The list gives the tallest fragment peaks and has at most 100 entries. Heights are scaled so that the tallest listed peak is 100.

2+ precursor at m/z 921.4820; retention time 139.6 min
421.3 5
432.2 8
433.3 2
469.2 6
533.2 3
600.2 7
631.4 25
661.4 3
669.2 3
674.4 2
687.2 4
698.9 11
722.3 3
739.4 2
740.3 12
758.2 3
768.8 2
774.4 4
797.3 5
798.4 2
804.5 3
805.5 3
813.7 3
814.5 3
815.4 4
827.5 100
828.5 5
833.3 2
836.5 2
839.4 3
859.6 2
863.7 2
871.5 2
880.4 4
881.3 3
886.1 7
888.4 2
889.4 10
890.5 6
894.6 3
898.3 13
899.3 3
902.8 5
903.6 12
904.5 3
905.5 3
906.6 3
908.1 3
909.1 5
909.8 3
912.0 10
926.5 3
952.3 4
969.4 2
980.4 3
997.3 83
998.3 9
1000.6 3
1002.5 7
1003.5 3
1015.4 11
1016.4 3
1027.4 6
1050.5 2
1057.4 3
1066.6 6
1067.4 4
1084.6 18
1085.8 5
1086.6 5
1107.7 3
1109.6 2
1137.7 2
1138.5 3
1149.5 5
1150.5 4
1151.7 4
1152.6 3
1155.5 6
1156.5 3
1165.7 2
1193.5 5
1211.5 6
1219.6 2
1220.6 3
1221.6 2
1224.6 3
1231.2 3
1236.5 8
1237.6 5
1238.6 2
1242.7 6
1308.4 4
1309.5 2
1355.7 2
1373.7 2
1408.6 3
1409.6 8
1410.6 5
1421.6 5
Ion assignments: 421.3 [y3 +VFR]; 631.4 [y5 +PI]; 827.5 [y7 +PV]; 926.5 [y8 +V]; 1084.6 [y10 +GT]; 1155.5 [y11 +A]; 1242.7 [y12 +S]; 1373.7 [y13 +M]; 469.2 [b3 +(cam)-TFY]; 600.2 [b4 +M]; 687.2 [b5 +S]; 758.2 [b6 +A]; 815.4 [b7 +G]; 1015.4 [b9 +TV]; 1211.5 [b11 +PV]; 1421.6 [b13 +PI]; 1066.6 [y10-H2O]; 1137.7 [y11-H2O]; 1355.7 [y13-H2O]; 669.2 [b5-H2O]; 740.3 [b6-H2O]; 797.3 [b7-H2O]; 898.3 [b8-H2O]; 997.3 [b9-H2O]; 1193.5 [b11-H2O]; 798.4 [b7-H2O iso1]; 828.5 [y7 iso1]; 899.3 [b8-H2O iso1]; 998.3 [b9-H2O iso1]; 1016.4 [b9 iso1]; 1067.4 [y10-H2O iso1]; 1156.5 [y11 iso1]
First choice: (cam)-TFYMSAGTVPVPIVFR
Probability: 70%

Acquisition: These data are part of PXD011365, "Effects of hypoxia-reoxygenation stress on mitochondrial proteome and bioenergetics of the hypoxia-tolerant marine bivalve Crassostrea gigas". This sample is of Magallana gigas origin. Digested with trypsin. The data were collected using CID fragmentation. Fragment m/z values are accurate only to about 0.5.